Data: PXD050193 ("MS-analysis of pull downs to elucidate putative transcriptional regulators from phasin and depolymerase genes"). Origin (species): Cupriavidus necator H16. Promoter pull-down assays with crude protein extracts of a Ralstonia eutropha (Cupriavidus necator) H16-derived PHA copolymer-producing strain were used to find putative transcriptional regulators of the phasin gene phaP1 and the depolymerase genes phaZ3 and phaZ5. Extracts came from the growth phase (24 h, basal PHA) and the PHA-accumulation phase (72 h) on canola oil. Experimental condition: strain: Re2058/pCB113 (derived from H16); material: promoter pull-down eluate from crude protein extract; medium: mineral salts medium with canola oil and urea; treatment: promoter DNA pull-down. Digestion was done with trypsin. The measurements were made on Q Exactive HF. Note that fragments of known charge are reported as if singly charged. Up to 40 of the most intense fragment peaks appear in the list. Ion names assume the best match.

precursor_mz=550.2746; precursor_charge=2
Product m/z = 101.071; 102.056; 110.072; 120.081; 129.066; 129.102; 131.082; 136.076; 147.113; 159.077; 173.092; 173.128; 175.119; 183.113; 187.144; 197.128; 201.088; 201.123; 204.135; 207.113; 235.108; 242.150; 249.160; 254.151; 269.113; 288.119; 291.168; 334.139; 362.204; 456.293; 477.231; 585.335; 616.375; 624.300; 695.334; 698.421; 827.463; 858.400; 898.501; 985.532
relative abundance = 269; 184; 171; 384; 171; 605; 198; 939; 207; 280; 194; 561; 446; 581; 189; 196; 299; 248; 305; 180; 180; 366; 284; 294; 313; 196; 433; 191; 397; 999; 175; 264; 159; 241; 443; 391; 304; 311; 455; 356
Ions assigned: 147.113 (y_1); 204.135 (y_2); 291.168 (y_3); 362.204 (y_4); 477.231 (y_5); 624.300 (y_6); 695.334 (y_7); 858.400 (y_8); 129.066 (b_2); 242.150 (b_3); 129.102 (y_1-H2O); 101.071 (a_2); 334.139 (AFD internal); 120.081 (Imm-F); 136.076 (Imm-Y)
Peptide matches:
- GAIYAFDASGK | 99%
PTMs: none; Calculated mass: 1098.5346 Da; Precursor error: +0.1 ppm; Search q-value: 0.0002; Protein: Outer membrane protein assembly factor BamB (bamB, Q0K965); Taxon: Cupriavidus necator; Stretches of unproven order: G1-A2